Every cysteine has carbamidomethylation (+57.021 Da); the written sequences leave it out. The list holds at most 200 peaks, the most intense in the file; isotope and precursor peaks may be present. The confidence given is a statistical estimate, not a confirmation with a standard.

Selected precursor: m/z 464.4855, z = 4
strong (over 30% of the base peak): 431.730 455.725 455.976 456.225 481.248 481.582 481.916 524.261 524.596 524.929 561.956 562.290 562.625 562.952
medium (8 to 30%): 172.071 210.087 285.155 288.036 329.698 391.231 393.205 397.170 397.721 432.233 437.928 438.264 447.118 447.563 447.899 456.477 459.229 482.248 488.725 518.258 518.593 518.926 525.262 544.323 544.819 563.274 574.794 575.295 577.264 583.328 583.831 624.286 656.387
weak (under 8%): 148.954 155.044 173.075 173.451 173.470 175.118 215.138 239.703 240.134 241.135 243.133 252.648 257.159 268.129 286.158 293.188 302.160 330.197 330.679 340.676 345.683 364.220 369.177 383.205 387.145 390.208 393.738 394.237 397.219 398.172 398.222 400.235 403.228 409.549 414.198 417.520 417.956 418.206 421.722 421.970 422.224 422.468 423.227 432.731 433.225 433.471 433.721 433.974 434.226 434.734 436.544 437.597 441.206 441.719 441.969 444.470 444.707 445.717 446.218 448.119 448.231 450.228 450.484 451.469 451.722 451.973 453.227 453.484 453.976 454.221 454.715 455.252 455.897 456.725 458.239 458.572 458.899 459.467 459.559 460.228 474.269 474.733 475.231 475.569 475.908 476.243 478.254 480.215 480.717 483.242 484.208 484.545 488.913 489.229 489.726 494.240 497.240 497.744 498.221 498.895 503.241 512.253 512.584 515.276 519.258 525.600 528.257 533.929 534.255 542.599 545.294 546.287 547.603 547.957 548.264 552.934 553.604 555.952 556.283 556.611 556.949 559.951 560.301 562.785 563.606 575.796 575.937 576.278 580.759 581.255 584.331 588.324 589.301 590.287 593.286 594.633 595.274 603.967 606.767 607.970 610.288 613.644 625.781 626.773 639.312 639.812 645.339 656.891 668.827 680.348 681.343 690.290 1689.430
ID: no peptide assigned

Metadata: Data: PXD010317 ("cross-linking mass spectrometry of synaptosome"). The material is from Mus musculus. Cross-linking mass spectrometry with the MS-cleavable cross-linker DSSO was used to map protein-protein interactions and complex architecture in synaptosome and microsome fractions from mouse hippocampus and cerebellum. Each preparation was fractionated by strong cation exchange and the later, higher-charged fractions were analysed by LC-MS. Conditions of this sample: run type: fraction series; strain: C57BL/6; material: hippocampus; extract: synaptosome fraction; treatment: DSSO cross-linking; fraction: SCX fraction 18. Digestion protease: trypsin. Recorded with CID fragmentation (instrument: LTQ Orbitrap Elite).